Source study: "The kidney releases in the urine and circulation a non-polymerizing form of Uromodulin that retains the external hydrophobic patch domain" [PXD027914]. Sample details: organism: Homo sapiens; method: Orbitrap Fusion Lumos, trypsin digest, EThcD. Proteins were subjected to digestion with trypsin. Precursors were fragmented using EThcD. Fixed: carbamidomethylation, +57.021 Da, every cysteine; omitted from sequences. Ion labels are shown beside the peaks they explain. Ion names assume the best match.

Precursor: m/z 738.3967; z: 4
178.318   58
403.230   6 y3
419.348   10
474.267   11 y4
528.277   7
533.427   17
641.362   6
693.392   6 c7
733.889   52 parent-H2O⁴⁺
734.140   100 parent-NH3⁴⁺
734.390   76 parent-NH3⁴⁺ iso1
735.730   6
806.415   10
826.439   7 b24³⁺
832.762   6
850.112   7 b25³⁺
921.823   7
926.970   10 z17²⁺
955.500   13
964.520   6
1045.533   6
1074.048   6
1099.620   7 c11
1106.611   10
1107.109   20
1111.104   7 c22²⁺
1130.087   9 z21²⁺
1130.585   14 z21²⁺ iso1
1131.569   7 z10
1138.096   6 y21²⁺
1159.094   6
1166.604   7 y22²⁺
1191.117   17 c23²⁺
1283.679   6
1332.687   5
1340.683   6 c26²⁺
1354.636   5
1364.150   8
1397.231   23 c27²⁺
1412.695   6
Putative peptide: ATVALYGLGVHSVIDHLGELGTCLADIR, probability 90%
Mods: only the fixed ones; Elemental formula: C130H212N36O40S; Calculated mass: 2949.5382 Da; Backbone bonds with an ion: 10 of 27; Residues whose order the peaks leave open: A1-Y6, L8-H11, S12-G18, E19-T22